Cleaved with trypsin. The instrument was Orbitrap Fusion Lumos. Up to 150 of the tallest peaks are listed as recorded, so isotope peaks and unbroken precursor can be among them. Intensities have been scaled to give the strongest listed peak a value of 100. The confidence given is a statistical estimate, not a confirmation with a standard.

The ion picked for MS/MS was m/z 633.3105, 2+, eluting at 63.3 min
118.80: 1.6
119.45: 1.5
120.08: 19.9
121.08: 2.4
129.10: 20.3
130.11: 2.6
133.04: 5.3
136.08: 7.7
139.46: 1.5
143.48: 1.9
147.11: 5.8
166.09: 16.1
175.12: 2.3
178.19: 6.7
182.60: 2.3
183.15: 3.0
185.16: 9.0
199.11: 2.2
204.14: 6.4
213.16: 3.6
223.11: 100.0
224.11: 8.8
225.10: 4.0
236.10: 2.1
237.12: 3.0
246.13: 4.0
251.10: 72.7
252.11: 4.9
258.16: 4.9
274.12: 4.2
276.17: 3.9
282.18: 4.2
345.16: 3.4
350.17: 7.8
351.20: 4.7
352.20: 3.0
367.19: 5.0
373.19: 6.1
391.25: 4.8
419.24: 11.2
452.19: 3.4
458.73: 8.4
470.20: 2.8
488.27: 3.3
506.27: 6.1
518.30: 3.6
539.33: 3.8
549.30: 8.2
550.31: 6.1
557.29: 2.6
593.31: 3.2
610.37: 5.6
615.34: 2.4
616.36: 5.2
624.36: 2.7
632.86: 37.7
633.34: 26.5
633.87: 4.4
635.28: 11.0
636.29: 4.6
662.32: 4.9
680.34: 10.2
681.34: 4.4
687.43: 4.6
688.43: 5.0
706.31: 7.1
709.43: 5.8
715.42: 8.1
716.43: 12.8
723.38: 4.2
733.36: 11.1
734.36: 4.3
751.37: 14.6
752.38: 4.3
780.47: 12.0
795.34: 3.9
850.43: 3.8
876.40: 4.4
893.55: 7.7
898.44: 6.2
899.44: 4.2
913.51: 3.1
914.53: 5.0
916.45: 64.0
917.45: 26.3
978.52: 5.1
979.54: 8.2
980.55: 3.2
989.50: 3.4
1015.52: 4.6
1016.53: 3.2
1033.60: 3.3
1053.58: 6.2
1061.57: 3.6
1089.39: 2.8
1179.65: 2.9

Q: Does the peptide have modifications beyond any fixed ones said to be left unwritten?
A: No, nothing to report.

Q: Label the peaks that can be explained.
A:
223.11 a2
251.10 b2
916.45 y9
917.45 y9 isotope
120.08 imm(F)
166.09 y1
419.24 int PLAH
635.28 y6
224.11 a2 isotope
458.73 y9^2+
350.17 b3
136.08 imm(Y)
706.31 y7
898.44 y9-H2O
506.27 int PLAHS
252.11 b2 isotope
1015.52 y10
282.18 int PLA
899.44 y9-H2O isotope
225.10 int HS
1016.53 y10 isotope
593.31 int PLAHSS
237.12 y2
121.08 imm(F) isotope

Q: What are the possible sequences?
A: SYVPLAHSSSAF
How sure: 99%
Next best: -